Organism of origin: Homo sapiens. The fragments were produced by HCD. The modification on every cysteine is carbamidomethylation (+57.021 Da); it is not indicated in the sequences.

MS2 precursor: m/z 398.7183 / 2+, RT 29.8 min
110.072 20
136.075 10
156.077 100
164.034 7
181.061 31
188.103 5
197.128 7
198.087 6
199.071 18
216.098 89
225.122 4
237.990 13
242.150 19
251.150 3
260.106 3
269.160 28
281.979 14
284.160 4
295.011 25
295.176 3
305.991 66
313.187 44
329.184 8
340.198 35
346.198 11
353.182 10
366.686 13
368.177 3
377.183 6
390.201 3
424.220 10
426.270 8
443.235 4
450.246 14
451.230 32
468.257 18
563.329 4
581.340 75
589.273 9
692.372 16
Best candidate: SQLQALH
Posterior probability: 99%
Molecular formula: C34H57N11O11 | Theoretical neutral mass: 795.4239 Da | Mass error: -2.3 ppm | Bond coverage: 5 of 6 | Source protein: Rho-associated protein kinase 2 (ROCK2, O75116) | Organism: Homo sapiens
Annotation:
- 110.07: imm. H
- 156.08: y1
- 188.10: a2
- 198.09: b2-H2O
- 199.07: b2-NH3
- 216.10: b2
- 242.15: internal QL
- 251.15: y2-H2O
- 269.16: y2
- 313.19: internal LQA
- 329.18: b3
- 340.20: y3
- 426.27: internal LQAL
- 450.25: y4-H2O
- 451.23: y4-NH3
- 468.26: y4
- 581.34: y5
- 692.37: y6-NH3